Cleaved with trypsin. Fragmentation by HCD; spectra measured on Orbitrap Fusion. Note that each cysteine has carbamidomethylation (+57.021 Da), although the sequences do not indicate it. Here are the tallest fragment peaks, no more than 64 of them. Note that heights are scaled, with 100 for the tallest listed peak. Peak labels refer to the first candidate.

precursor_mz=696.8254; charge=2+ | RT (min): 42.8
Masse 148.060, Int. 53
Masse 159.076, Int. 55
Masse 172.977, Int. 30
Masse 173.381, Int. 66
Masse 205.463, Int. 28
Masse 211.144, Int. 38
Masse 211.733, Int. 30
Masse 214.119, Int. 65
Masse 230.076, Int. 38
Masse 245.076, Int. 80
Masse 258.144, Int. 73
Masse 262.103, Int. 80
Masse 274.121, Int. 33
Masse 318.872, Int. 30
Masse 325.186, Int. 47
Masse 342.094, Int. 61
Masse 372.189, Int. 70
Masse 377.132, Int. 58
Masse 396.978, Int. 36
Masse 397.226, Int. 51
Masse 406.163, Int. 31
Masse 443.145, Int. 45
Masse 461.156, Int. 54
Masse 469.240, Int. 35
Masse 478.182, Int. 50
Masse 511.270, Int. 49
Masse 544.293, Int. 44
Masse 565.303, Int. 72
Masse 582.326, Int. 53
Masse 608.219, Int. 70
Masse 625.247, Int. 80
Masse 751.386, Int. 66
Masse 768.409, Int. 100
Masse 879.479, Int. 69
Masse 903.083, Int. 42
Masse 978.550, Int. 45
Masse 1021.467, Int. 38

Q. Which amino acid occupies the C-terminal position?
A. Glutamate [E].

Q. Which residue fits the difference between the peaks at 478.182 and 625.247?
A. For a gap of 147.065, the match is phenylalanine (F), with residue mass 147.068.

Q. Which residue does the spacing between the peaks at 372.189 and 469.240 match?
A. Taking the difference yields 97.051, in agreement with proline (P), residue mass 97.053.

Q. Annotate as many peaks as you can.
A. 148.060: y1 +E, 262.103: y2 +N, 377.132: y3 +D, 478.182: y4 +T, 625.247: y5 +F, 1021.467: y8 +PLW, 159.076: b2 +SA, 258.144: b3 +V, 372.189: b4 +N, 469.240: b5 +P, 582.326: b6 +L, 768.409: b7 +W, 245.076: y2-NH3, 461.156: y4-NH3, 608.219: y5-NH3, 565.303: b6-NH3, 751.386: b7-NH3, 211.144: internal PL, 214.119: internal VN, 230.076: internal DN, 325.186: internal NPL, 397.226: internal PLW, 511.270: internal NPLW, 544.293: internal PLWF

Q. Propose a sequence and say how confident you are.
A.
1. SAVNPLWFTDNE [confident]

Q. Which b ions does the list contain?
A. b2, b3, b4, b5, b6 and b7.

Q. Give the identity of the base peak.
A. The identity of the m/z 768.409 peak is b7: the first 7 residues (SAVNPLW), charge 1+.